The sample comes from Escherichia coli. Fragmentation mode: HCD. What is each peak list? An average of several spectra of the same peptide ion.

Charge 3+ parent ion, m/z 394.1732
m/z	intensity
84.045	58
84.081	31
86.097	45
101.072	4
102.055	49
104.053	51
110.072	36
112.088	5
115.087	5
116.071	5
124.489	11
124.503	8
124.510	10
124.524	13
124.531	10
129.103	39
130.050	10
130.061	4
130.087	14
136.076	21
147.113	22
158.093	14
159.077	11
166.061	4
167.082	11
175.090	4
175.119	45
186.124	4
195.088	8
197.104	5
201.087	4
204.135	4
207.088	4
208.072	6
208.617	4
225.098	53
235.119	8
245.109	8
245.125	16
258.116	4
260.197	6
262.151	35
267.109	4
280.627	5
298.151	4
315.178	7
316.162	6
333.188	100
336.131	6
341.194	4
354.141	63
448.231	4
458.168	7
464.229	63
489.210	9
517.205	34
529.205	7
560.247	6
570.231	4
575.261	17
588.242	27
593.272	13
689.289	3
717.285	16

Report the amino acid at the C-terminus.
Arginine (R)

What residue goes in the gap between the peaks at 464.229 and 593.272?
Subtraction gives 129.043, which matches the residue mass of glutamate (E) (129.043).

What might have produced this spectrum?
SHEYAEMASR (secure, 99%)

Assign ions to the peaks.
84.045 [immonium E-H2O], 102.055 [immonium E], 104.053 [immonium M], 110.072 [immonium H], 112.088 [immonium R-NH3], 136.076 [immonium Y], 158.093 [y(1)-NH3], 159.077 [int(AS)], 175.119 [y(1)], 197.104 [a(2)], 201.087 [int(AE)], 207.088 [b(2)-H2O], 225.098 [b(2)], 245.125 [y(2)-NH3], 262.151 [y(2)], 267.109 [int(HE)], 315.178 [y(3)-H2O], 316.162 [y(3)-NH3], 333.188 [y(3)], 336.131 [b(3)-H2O], 354.141 [b(3)], 464.229 [y(4)], 489.210 [a(4)], 517.205 [b(4)], 560.247 [a(5)], 570.231 [b(5)-H2O], 575.261 [y(5)-H2O], 588.242 [b(5)], 593.272 [y(5)], 689.289 [a(6)], 717.285 [b(6)]

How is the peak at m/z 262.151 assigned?
m/z 262.151: y(2), the last 2 residues (SR), charge 1+.

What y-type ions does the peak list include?
y1, y2, y3, y4 and y5.

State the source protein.
Protein TraG (traG, P33790), residues 737 to 746.

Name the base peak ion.
The signal at m/z 333.188 is annotated y(3): the last 3 residues (ASR), charge 1+.